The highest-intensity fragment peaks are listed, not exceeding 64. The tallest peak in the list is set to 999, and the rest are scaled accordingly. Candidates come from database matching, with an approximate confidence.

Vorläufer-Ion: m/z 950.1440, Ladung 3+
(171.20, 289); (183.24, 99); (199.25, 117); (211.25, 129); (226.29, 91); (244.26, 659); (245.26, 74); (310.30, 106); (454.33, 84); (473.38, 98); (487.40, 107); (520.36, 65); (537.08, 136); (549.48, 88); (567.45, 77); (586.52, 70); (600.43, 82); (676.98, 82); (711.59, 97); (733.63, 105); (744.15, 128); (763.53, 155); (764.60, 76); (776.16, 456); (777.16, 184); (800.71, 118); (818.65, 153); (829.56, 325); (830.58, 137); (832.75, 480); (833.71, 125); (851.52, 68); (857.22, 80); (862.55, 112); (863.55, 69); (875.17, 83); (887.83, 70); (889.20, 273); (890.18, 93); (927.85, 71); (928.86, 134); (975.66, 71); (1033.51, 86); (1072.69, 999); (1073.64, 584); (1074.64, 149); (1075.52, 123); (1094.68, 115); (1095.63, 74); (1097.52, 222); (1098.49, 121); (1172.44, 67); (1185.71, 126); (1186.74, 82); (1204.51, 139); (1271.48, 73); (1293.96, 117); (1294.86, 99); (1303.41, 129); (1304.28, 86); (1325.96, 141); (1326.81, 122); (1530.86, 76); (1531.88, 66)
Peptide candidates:
#1 VVSM(ox)DENFHPLNELIPLVYIQDPK and a sodium ion in place of a proton (+21.982 Da), position not fixed by the fragments	probable, 90%
Measured neutral mass: 2847.410 Da
Peaks accounted for:
y2+: 244.26
y4+: 487.40
y5+: 600.43
y6+: 763.53
y7+: 862.55
y8+: 975.66
y9+: 1072.69
y9++: 537.08
y10+: 1185.71
y22++: 1325.96
b2+: 199.25
b9+: 1097.52
b9++: 549.48
b12++: 711.59
b13++: 776.16
b14++: 832.75
b15++: 889.20
b22++: 1303.41
y2-H2O+: 226.29
a2+: 171.20
a5+: 520.36
y6+ isotope: 764.60
y7+ isotope: 863.55
y9+ isotope: 1073.64
b9+ isotope: 1098.49
y10+ isotope: 1186.74

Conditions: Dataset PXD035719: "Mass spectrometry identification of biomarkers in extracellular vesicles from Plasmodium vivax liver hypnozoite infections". Plasma-derived extracellular vesicles from P. vivax-infected liver-chimeric FRG huHep mice were profiled by proteomics. Mice were uninfected, infected by mosquito bite or intravenous sporozoites, and some were treated with MMV048, tafenoquine or DMSO to enrich latent hypnozoites. The aim is to find parasite proteins in EVs as hypnozoite biomarkers. Recorded for this sample: material: plasma extracellular vesicles. Protease: trypsin. Fragment spectra were generated by HCD and measured on Orbitrap Fusion Lumos. MS2 resolution: low (0.5 m/z tolerance).